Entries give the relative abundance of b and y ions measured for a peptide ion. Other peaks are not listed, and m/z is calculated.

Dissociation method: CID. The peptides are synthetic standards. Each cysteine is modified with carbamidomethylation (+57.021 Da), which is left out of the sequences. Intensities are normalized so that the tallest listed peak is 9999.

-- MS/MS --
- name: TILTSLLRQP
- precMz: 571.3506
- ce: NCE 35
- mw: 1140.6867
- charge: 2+
1026.631 [8276] b9, 927.562 [2671] y8
898.572 [7812] b8, 814.478 [2098] y7
742.471 [2019] b7, 713.430 [1916] y6
629.387 [2744] b6, 626.398 [1555] y5
516.303 [445] b5, 513.819 [9999] b9++
513.314 [5825] y4, 464.285 [3347] y8++
449.790 [886] b8++, 429.271 [922] b4
400.230 [6078] y3, 357.219 [76] y6++
328.223 [779] b3, 244.129 [1625] y2
215.139 [1653] b2

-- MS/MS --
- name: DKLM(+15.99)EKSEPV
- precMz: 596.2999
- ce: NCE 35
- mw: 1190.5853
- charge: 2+
1076.566 [49] y9, 1074.514 [139] b9
977.461 [5727] b8, 948.471 [2563] y8
848.418 [508] b7, 835.387 [2236] y7
761.386 [1263] b6, 688.351 [1241] y6
633.291 [402] b5, 559.309 [877] y5
538.786 [7597] y9++, 537.760 [9999] b9++
504.249 [856] b4, 489.234 [1426] b8++
474.739 [1218] y8++, 431.214 [939] y4
424.713 [346] b7++, 418.197 [348] y7++
381.197 [156] b6++, 357.213 [775] b3
344.182 [320] y3, 317.149 [61] b5++
280.158 [70] y5++, 244.129 [694] b2
215.139 [4035] y2

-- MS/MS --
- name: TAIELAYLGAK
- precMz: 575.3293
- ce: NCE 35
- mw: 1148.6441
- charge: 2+
1048.604 [211] y10, 1003.546 [909] b10
977.567 [8134] y9, 932.509 [829] b9
875.487 [2355] b8, 864.483 [9916] y8
762.403 [1465] b7, 735.440 [7270] y7
622.356 [8241] y6, 599.340 [2956] b6
551.319 [6181] y5, 528.303 [4228] b5
524.805 [143] y10++, 489.287 [9999] y9++
432.745 [55] y8++, 415.219 [3340] b4
388.255 [1992] y4, 368.224 [18] y7++
286.176 [2259] b3, 276.163 [160] y5++
275.171 [2319] y3, 218.150 [455] y2
173.092 [1177] b2

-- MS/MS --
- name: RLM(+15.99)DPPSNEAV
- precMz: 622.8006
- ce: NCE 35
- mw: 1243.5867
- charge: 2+
1127.515 [105] b10, 1056.478 [651] b9
975.409 [36] y9, 927.435 [250] b8
828.373 [229] y8, 813.392 [332] b7
726.360 [19] b6, 713.346 [1629] y7
629.308 [50] b5, 616.294 [50] y6
564.261 [9999] b10++, 532.255 [2114] b4
528.743 [2224] b9++, 519.241 [85] y5
464.221 [87] b8++, 432.209 [85] y4
417.228 [324] b3, 407.200 [20] b7++
318.166 [61] y3, 315.157 [127] b5++
270.192 [41] b2, 189.123 [118] y2

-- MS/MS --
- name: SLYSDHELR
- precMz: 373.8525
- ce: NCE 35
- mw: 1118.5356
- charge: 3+
669.331 [26] y5, 566.246 [8] b5
554.305 [27] y4, 516.759 [151] y8++
473.219 [10] b8++, 460.217 [9999] y7++
451.219 [2398] b4, 417.246 [69] y3
416.677 [31] b7++, 378.685 [30] y6++
364.187 [632] b3, 352.156 [36] b6++
288.203 [74] y2, 201.123 [1268] b2
175.119 [41] y1, 144.605 [3] y2++

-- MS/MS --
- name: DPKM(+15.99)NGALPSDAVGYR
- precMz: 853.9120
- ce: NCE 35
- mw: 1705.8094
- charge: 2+
1532.705 [198] b15, 1494.737 [17] y14
1369.642 [89] b14, 1366.642 [1529] y13
1312.620 [260] b13, 1219.607 [1518] y12
1213.552 [157] b12, 1142.515 [856] b11
1105.564 [1191] y11, 1048.542 [646] y10
1027.488 [1377] b10, 977.505 [2878] y9
940.456 [48] b9, 864.421 [9774] y8
843.403 [597] b8, 796.398 [1438] y15++
767.368 [426] y7, 747.872 [9999] y14++
730.319 [590] b7, 685.324 [31] b14++
683.825 [259] y13++, 680.336 [334] y6
659.282 [352] b6, 610.307 [18] y12++
607.280 [44] b12++, 602.260 [128] b5
571.761 [20] b11++, 565.309 [4033] y5
553.285 [29] y11++, 514.247 [31] b10++
494.272 [290] y4, 489.256 [69] y9++
488.217 [168] b4, 422.205 [68] b8++
395.204 [815] y3, 341.182 [482] b3
338.182 [90] y2

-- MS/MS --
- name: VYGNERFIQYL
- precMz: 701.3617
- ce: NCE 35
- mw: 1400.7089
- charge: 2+
1270.621 [213] b10, 1139.584 [987] y9
1107.558 [4450] b9, 1082.563 [183] y8
979.500 [3606] b8, 968.520 [245] y7
866.416 [282] b7, 839.477 [650] y6
719.347 [417] b6, 683.376 [9999] y5
651.828 [1301] y10++, 635.814 [8695] b10++
570.296 [5810] y9++, 563.246 [503] b5
554.283 [2673] b9++, 536.308 [746] y4
490.253 [323] b8++, 434.203 [143] b4
433.711 [143] b7++, 423.224 [905] y3
420.242 [66] y6++, 360.177 [390] b6++
320.160 [129] b3, 295.165 [1772] y2
263.139 [209] b2

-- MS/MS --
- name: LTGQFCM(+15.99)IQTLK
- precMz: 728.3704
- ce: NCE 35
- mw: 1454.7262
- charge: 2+
1342.649 [91] y11, 1309.628 [1368] b11
1241.602 [2634] y10, 1196.544 [844] b10
1184.580 [531] y9, 1095.496 [2676] b9
1056.522 [9999] y8, 967.438 [1804] b8
909.453 [9696] y7, 854.354 [739] b7
749.423 [2380] y6, 707.318 [611] b6
671.828 [4987] y11++, 621.305 [7475] y10++
602.387 [2300] y5, 592.794 [622] y9++
547.287 [1388] b5, 528.764 [3452] y8++
489.303 [4089] y4, 455.230 [336] y7++
400.219 [1351] b4, 375.215 [40] y6++
361.245 [4416] y3, 272.160 [110] b3
260.197 [722] y2, 215.139 [467] b2